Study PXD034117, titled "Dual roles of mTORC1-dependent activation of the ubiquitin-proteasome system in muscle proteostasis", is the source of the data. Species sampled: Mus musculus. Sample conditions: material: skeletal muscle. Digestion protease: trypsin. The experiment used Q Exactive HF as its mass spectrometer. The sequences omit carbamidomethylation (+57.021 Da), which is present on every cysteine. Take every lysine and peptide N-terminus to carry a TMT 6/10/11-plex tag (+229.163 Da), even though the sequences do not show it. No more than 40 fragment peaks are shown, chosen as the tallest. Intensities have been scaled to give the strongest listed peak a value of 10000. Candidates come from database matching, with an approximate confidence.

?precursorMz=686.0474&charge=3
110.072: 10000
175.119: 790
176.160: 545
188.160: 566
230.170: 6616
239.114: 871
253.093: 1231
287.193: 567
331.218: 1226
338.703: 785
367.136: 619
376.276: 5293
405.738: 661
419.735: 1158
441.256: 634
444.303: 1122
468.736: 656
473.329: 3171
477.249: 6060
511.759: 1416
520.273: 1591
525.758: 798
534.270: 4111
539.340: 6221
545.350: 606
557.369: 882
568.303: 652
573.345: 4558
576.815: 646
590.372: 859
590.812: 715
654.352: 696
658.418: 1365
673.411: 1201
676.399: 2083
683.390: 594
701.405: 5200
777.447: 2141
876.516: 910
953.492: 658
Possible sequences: {"TLEQHDNIVTHYK": "99%"}
Mods: only the fixed ones
Molecular formula: C86[13C]8H148N22[15N]2O27
Theoretical neutral mass: 2055.1155 Da
Precursor mass error: +2.4 ppm
Explained intensity: 81%
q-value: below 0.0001
Source protein: General vesicular transport factor p115 (Uso1, Q9Z1Z0)
Position in protein: 644-656
Protein's organism: Mus musculus
Observed mass: 2055.120 Da
Residues whose order the peaks leave open: none
Ions assigned:
376.276  y1
539.340  y2
676.399  y3
338.703  y3^2
777.447  y4
876.516  y5
331.218  b1
444.303  b2
573.345  b3
701.405  b4
419.735  b5^2
953.492  b6
477.249  b6^2
534.270  b7^2
590.812  b8^2
683.390  b4-18
468.736  b6-17^2
525.758  b7-17^2
545.350  a3
673.411  a4
239.114  int(TH)
253.093  int(HD)
367.136  int(HDN)
110.072  imm(H)
230.170  whole tag